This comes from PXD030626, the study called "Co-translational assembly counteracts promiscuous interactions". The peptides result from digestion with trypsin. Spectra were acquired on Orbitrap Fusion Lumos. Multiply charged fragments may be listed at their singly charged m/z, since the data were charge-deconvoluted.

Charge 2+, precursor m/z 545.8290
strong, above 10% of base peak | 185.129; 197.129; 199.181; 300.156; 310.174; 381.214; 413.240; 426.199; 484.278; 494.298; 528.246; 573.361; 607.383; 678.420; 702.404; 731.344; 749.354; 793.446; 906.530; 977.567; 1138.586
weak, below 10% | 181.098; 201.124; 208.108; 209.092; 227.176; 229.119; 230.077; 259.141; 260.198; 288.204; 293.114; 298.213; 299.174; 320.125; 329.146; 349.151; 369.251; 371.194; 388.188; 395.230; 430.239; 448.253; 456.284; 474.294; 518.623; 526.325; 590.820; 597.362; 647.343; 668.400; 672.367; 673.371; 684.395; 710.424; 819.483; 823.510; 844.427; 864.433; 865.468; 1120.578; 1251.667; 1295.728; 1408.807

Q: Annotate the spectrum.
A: 310.174: y2; 381.214: y3; 494.298: y4; 607.383: y5; 678.420: y6; 793.446: y7; 906.530: y8; 977.567: y9; 185.129: b2; 298.213: b3; 413.240: b4; 484.278: b5; 597.362: b6; 395.230: b4-H2O; 456.284: a5; 199.181: internal-LL-CO; 201.124: internal-LD-CO; 227.176: internal-LL; 229.119: internal-LD; 300.156: internal-ALD; 369.251: internal-ALLA; 371.194: internal-ALDA

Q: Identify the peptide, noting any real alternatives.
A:
1. LALDALLAYK (0.99)

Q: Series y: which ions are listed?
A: y2, y3, y4, y5, y6, y7, y8 and y9.

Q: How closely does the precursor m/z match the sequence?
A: theoretical_mz=545.8290; error=0.0 ppm.